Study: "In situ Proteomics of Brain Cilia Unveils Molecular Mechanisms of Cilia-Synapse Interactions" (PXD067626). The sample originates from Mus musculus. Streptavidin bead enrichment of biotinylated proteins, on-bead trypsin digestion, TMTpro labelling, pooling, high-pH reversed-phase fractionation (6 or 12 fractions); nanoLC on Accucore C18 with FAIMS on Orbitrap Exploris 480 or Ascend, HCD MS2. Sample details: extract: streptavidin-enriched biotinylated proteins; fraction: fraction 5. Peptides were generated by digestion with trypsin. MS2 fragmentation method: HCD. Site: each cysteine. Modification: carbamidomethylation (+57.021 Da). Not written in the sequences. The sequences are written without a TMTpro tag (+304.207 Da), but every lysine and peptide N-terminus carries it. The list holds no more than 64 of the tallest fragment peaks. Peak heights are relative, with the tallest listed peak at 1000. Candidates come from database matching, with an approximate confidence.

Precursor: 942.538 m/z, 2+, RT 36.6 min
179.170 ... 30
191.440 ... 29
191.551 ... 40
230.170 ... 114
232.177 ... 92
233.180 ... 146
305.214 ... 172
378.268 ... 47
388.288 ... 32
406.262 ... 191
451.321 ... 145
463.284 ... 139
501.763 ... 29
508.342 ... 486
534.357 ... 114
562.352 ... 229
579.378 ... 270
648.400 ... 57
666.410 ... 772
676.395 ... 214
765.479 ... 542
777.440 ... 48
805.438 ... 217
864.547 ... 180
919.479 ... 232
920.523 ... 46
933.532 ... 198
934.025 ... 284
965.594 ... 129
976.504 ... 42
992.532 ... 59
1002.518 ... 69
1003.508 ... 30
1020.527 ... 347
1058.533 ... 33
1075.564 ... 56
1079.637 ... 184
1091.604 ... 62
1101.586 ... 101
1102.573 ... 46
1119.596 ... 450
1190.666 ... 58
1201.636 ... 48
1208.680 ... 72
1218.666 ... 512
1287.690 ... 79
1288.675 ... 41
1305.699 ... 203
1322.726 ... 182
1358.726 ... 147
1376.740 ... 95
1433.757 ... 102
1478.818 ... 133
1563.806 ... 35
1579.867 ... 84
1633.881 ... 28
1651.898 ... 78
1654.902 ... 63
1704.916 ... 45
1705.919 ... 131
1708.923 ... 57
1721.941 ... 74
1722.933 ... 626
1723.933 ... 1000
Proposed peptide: TGVNENTVVSAGK (secure)
Mods: only the fixed ones | Molecular formula: C68[13C]14H140N18[15N]4O27 | Intensity explained: 73% | Bond coverage: 12 of 12 | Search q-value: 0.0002 | Protein: EH domain-binding protein 1 (Ehbp1, Q69ZW3) | Organism: Mus musculus | Measured neutral mass: 1883.061 Da | Order taken from the database: none
Labelled peaks: {"intact tag": 305.21, "a1": 378.27, "b1": 406.26, "y1": 451.32, "b2": 463.28, "y2": 508.34, "a3": 534.36, "b3": 562.35, "y3": 579.38, "y4-H2O": 648.40, "y4": 666.41, "b4": 676.40, "y5": 765.48, "a5": 777.44, "b5": 805.44, "y6": 864.55, "b6": 919.48, "precursor-H2O(2+)": 933.53, "precursor-NH3(2+)": 934.03, "y7": 965.59, "a7": 992.53, "b7-H2O": 1002.52, "b7-NH3": 1003.51, "b7": 1020.53, "y8": 1079.64, "a8": 1091.60, "b8-H2O": 1101.59, "b8-NH3": 1102.57, "b8": 1119.60, "y9-H2O": 1190.67, "b9-NH3": 1201.64, "y9": 1208.68, "b9": 1218.67, "b10-H2O": 1287.69, "b10-NH3": 1288.68, "b10": 1305.70, "y10": 1322.73, "b11-H2O": 1358.73, "b11": 1376.74, "b12": 1433.76, "y12": 1478.82}